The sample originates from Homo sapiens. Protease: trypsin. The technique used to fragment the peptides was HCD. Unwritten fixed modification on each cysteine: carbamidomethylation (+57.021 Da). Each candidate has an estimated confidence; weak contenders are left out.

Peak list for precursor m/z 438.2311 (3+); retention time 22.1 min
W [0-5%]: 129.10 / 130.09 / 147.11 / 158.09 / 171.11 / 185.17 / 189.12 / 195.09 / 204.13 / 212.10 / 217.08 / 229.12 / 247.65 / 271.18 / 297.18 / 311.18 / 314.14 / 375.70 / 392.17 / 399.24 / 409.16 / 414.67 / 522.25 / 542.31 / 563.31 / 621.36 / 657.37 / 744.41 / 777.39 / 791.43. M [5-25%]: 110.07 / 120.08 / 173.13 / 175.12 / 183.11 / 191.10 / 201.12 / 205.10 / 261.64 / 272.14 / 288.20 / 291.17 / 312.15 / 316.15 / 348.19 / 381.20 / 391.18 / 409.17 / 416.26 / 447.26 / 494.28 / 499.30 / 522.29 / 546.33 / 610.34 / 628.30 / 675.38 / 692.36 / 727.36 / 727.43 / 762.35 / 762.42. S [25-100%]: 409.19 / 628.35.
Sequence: RDHIVEM[+15.9949]QLR - 0.99
Precursor error: -0.2 ppm
Protein match: Steroid 21-hydroxylase (CYP21A2, P08686)
Protein positions: 234-243
Neutral mass: 1311.671 Da
Order not fixed by the main ion series: R1-D2
Fragment ions: 110.07 -> H immonium | 158.09 -> y1-NH3 | 175.12 -> y1 | 201.12 -> internal VE-CO | 205.10 -> b3 2+ | 229.12 -> internal VE | 261.64 -> b4 2+ | 271.18 -> y2-NH3 | 272.14 -> b2 | 288.20 -> y2 | 311.18 -> b5 2+ | 375.70 -> b6 2+ | 381.20 -> a3 | 391.18 -> b3-H2O | 392.17 -> b3-NH3 | 399.24 -> y3-NH3 | 409.19 -> b3 | 416.26 -> y3 | 499.30 -> y4-CH4SO